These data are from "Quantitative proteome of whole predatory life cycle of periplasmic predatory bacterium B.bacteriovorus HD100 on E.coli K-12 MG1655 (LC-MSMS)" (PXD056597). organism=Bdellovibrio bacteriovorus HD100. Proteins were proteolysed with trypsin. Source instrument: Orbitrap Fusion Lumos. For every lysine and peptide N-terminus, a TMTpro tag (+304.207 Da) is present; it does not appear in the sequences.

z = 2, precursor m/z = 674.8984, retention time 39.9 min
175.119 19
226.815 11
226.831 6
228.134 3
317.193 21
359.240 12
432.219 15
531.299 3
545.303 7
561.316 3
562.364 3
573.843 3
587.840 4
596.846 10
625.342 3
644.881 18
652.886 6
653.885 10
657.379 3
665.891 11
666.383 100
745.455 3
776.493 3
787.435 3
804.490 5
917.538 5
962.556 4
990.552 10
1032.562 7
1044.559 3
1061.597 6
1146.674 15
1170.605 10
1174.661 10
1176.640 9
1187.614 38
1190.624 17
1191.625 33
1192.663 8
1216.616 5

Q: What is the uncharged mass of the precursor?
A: Neutral mass = 2 × (m/z − 1.00728) = 1347.782 Da.

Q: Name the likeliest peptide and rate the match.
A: TRLEGEALR
Reliability: 0.95

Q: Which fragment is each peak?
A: y1 175.119, y3 359.240, b7++ 531.299, y5 545.303, b2 562.364, b8++ 587.840, p-H2O++ 665.891, p-NH3++ 666.383, a4 776.493, y7 787.435, b4 804.490, a6 962.556, b6 990.552, b7-NH3 1044.559, b7 1061.597

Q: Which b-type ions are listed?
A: b2, b4, b6, b7 and b8.